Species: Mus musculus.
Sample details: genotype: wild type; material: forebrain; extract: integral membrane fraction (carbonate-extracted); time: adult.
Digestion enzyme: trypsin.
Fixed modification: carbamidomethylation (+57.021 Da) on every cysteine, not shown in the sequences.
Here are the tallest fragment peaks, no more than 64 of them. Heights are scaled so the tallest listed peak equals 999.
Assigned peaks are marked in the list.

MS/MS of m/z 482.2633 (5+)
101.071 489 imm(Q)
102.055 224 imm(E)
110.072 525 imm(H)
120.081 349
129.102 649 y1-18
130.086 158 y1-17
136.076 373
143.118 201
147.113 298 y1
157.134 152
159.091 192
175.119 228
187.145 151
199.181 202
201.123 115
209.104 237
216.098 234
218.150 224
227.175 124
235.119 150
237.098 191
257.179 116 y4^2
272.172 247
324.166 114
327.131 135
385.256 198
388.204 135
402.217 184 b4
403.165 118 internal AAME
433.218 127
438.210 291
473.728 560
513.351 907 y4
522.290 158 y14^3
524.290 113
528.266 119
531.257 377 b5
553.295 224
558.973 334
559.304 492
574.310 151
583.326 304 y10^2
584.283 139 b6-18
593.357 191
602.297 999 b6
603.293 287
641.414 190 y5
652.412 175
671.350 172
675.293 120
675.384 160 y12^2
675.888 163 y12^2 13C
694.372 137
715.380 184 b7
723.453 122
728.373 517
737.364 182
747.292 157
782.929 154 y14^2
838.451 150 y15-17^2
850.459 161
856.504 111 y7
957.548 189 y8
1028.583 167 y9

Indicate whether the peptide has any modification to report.
No modification to report.

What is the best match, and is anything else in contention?
1) KAAMEALQSQALHATSQQPLRK - 99%

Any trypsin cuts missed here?
Yes; the enzyme missed 2, after K1 and R21.